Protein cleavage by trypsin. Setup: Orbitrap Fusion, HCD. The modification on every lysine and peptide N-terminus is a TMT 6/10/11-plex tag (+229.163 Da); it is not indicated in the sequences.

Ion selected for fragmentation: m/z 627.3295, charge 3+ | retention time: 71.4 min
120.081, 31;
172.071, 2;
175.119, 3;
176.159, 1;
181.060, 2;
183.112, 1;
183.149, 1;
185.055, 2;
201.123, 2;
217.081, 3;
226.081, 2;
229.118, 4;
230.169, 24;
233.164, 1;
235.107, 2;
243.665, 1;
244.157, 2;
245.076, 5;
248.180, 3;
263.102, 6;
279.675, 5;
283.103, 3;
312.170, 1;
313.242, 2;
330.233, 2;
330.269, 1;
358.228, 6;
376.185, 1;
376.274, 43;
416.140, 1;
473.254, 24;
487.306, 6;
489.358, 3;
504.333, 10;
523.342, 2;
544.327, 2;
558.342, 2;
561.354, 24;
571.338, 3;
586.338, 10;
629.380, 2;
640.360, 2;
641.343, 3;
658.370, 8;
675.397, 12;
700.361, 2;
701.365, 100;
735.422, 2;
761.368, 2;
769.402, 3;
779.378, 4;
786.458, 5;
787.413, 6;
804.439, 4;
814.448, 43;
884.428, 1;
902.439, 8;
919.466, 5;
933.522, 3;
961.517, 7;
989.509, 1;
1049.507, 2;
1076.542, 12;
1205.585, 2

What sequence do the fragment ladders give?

The precursor sits at m/z 627.3295 with charge 3+, so the neutral mass is 1878.967 Da.

y series, reading in from the C-terminus, initial value water plus a proton (19.018):
y1 376.274: +357.256 = K(+229.16)
y2 504.333: +128.059 = Q
y3 561.354: +57.021 = G
y4 675.397: +114.043 = N
y5 804.439: +129.042 = E
y6 919.466: +115.027 = D
From the final y ion to the whole peptide (MH+): 960.51 = a stretch of undetermined residues

b ions, from the N-terminus, starting at a proton (1.007):
b1 358.228: +357.221 = Q with the terminal +229.16
b2 473.254: +115.026 = D
b3 586.338: +113.084 = L/I
b4 701.365: +115.027 = D
b5 814.448: +113.083 = L/I
b6 961.517: +147.069 = F
b7 1076.542: +115.025 = D
b8 1205.585: +129.043 = E

Peptide matched to the spectrum: QDIDLFDENGQK, computed mass 1878.973 Da. The masses do not tell L from I, so that choice is not read from the ladders.

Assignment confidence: 0.99
Assigned peaks: 376.274 is y1+ | 504.333 is y2+ | 561.354 is y3+ | 675.397 is y4+ | 804.439 is y5+ | 919.466 is y6+ | 358.228 is b1+ | 473.254 is b2+ | 586.338 is b3+ | 701.365 is b4+ | 814.448 is b5+ | 961.517 is b6+ | 1076.542 is b7+ | 1205.585 is b8+ | 487.306 is y2-NH3+ | 244.157 is y2-NH3++ | 544.327 is y3-NH3+ | 658.370 is y4-NH3+ | 787.413 is y5-NH3+ | 902.439 is y6-NH3+ | 1049.507 is y7-NH3+ | 330.233 is a1+ | 558.342 is a3+ | 786.458 is a5+ | 933.522 is a6+ | 172.071 is int(NG) | 201.123 is int(DI-CO) | 217.081 is int(DE-CO) | 229.118 is int(DI) | 235.107 is int(FD-CO) | 245.076 is int(DE) | 263.102 is int(FD) | 376.185 is int(DLF) | 416.140 is int(DENG) | 120.081 is imm(F) | 230.169 is tag ion